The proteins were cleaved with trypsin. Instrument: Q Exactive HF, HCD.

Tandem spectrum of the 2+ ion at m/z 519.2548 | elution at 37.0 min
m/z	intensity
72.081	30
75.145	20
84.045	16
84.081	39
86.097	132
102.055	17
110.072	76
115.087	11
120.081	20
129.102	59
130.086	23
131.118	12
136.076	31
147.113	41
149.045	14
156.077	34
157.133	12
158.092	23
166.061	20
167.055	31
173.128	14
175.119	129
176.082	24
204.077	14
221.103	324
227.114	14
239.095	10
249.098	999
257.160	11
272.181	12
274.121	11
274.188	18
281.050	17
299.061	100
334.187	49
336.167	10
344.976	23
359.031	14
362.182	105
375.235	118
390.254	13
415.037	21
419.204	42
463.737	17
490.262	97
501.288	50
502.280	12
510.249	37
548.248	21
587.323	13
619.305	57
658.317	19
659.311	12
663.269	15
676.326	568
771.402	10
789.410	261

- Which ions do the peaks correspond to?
  175.119 y1 +R; 274.188 y2 +V; 375.235 y3 +T; 490.262 y4 +D; 619.305 y5 +E; 676.326 y6 +G; 789.410 y7 +I; 463.737 y8 2+ +H; 249.098 b2 +[Gln->pyro-Glu]-QH; 362.182 b3 +I; 419.204 b4 +G; 548.248 b5 +E; 663.269 b6 +D; 158.092 y1-NH3; 257.160 y2-NH3; 658.317 y6-H2O; 771.402 y7-H2O; 84.045 a1; 221.103 a2; 334.187 a3; 510.249 precursor-H2O 2+; 72.081 imm V; 86.097 imm L/I; 102.055 imm E; 110.072 imm H

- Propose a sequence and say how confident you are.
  {"[Gln->pyro-Glu]-QHIGEDTVR": 0.99}

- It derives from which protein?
  ATP synthase subunit beta (atpD, D8DW44), residues 54 to 62.

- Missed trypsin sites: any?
  Count: 0.

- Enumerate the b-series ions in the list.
  b2, b3, b4, b5 and b6.

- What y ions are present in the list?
  y1, y2, y3, y4, y5, y6, y7 and y8.